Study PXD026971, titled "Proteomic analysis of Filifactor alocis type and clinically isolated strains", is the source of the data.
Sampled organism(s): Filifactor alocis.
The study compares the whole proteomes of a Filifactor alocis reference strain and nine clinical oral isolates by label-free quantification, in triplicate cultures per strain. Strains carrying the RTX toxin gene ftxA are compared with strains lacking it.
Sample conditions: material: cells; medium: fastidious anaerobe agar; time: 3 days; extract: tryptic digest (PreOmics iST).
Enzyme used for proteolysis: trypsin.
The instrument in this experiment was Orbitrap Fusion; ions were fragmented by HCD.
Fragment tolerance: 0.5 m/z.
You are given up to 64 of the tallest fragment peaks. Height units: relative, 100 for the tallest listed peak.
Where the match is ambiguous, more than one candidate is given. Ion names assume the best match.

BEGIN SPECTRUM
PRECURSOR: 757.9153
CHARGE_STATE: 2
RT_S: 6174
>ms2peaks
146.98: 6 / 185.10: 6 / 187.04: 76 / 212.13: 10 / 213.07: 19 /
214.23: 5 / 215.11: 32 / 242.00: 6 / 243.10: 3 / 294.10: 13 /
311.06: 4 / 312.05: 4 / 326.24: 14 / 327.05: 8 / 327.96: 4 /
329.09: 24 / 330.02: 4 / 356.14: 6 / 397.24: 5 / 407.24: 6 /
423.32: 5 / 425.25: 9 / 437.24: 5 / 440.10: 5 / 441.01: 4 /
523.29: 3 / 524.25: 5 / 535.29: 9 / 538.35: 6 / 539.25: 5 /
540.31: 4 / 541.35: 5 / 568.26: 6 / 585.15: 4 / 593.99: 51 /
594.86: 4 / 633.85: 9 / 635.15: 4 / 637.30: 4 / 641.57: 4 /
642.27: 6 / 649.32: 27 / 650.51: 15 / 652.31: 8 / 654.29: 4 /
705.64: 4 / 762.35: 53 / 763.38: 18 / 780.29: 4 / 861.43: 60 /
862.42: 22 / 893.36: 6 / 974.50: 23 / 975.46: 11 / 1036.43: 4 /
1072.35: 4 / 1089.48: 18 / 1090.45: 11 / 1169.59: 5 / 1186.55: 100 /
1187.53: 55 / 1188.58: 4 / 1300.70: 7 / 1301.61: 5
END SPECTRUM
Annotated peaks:
m/z 146.98: y1 +K
m/z 294.10: y2 +F
m/z 407.24: y3 +L
m/z 535.29: y4 +Q
m/z 649.32: y5 +N
m/z 762.35: y6 +L
m/z 861.43: y7 +V
m/z 974.50: y8 +I
m/z 1089.48: y9 +D
m/z 1186.55: y10 +P
m/z 593.99: y10^2+
m/z 1300.70: y11 +N
m/z 215.11: b2 +DV
m/z 329.09: b3 +N
m/z 654.29: b6 +PDI
m/z 1169.59: y10-17
m/z 311.06: b3-18
m/z 312.05: b3-17
m/z 524.25: b5-17
m/z 637.30: b6-17
m/z 187.04: a2
m/z 763.38: y6 iso1
m/z 862.42: y7 iso1
m/z 975.46: y8 iso1
m/z 1187.53: y10 iso1
m/z 1301.61: y11 iso1
Suggested sequence: DVNPDIVLNQLFK
Confidence: 0.99
Modified residues: none
Elemental formula: C69H111N17O21
Matched intensity: 73%
Bonds covered: 11 of 12
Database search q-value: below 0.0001
Taxon: Filifactor alocis
Observed mass: 1513.816 Da